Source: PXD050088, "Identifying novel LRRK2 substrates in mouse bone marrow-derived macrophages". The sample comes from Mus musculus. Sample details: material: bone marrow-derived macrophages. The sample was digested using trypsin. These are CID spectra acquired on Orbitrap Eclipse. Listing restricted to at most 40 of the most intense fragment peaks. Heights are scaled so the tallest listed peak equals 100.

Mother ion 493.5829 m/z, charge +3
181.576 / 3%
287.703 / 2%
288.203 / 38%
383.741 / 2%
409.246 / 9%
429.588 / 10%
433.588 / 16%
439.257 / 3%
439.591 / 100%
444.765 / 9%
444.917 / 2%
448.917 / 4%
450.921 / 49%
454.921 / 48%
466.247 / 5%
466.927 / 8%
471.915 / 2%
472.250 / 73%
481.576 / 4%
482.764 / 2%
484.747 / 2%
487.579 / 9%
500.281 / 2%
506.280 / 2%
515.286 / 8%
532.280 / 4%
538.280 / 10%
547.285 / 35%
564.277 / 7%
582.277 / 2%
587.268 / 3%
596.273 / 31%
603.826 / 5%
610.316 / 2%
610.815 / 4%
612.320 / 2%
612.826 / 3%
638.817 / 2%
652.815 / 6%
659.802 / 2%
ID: (tmtpro)-LRSSS(ph)M(ox)EIR
Probability: 0.55
Runners-up: (tmtpro)-LRS(ph)SSM(ox)EIR [0.25]; (tmtpro)-LRSS(ph)SM(ox)EIR [0.15]
The fragments leave the site open.
Protein match: Guanine nucleotide exchange factor for Rab-3A (Rab3il1, Q8VDV3) | Taxon: Mus musculus
Explained peaks under the best match: 288.203 y2; 564.277 y4; 287.703 b2²⁺; 596.273 b7²⁺; 652.815 b8²⁺; 500.281 y4-CH4SO; 409.246 b5-H3PO4²⁺; 482.764 b6-H3PO4²⁺; 547.285 b7-H3PO4²⁺; 587.268 b7-H2O²⁺; 603.826 b8-H3PO4²⁺; 472.250 parent-CH4SO³⁺; 487.579 parent-H2O³⁺